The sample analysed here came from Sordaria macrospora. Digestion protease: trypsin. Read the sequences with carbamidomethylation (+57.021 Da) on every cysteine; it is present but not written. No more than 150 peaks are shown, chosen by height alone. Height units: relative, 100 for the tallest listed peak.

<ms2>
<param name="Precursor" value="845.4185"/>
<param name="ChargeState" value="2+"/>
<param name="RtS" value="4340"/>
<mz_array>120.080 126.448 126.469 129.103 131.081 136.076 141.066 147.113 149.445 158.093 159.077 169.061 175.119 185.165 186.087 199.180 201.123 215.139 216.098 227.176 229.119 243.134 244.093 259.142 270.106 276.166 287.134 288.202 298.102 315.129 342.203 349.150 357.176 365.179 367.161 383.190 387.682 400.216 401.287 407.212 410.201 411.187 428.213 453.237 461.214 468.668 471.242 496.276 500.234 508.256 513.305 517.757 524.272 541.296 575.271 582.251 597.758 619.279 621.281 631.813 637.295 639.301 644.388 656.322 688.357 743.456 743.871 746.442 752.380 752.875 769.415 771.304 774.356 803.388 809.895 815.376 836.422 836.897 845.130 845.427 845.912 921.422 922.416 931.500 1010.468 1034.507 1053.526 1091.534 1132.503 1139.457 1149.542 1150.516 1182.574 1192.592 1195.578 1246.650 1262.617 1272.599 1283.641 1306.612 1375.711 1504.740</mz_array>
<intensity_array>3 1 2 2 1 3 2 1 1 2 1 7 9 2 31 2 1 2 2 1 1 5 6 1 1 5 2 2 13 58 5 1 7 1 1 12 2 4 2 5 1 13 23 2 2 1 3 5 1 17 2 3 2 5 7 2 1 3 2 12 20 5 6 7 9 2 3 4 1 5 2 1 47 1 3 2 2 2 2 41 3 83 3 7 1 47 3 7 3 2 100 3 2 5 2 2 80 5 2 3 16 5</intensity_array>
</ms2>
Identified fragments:
1149.542,y9
921.422,y7
1262.617,y10
315.129,b3
774.356,y6
1034.507,y8
186.087,b2
428.213,b4
637.295,y5
508.256,y4
1375.711,y11
411.187,b4-NH3
298.102,b3-NH3
631.813,y10²⁺
175.119,y1
688.357,y11²⁺
656.322,b6
169.061,b2-NH3
357.176,int(NEL)
575.271,y9²⁺
244.093,int(NE)
1504.740,y12
243.134,int(EL)
276.166,y2
407.212,y3
541.296,b5
342.203,int(LLD)
639.301,b6-NH3
752.875,y12²⁺
400.216,a4
1053.526,b9
1132.503,y9-NH3
809.895,y13²⁺
120.080,immonium F
743.871,y12-H2O²⁺
517.757,y8²⁺
619.279,y5-H2O
471.242,int(ELLD)
215.139,int(EL-CO)
461.214,y7²⁺
1182.574,b10
513.305,a5
524.272,b5-NH3
216.098,int(NE-CO)
769.415,b7
199.180,int(LL-CO)
836.422,precursor-H2O²⁺
287.134,a3
1283.641,b11
836.897,precursor-NH3²⁺
158.093,a2
752.380,b7-NH3
229.119,int(LD)
410.201,b4-H2O
201.123,int(LD-CO)
227.176,int(LL)
259.142,y2-NH3
Sequences that fit:
1. ANELLDIFHETMTR | 99%
Formula: C73H116N20O24S | Error: +1.9 ppm | Matched intensity: 82% | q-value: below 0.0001 | Protein's organism: Sordaria macrospora | Observed mass: 1688.822 Da | Stretches of unproven order: none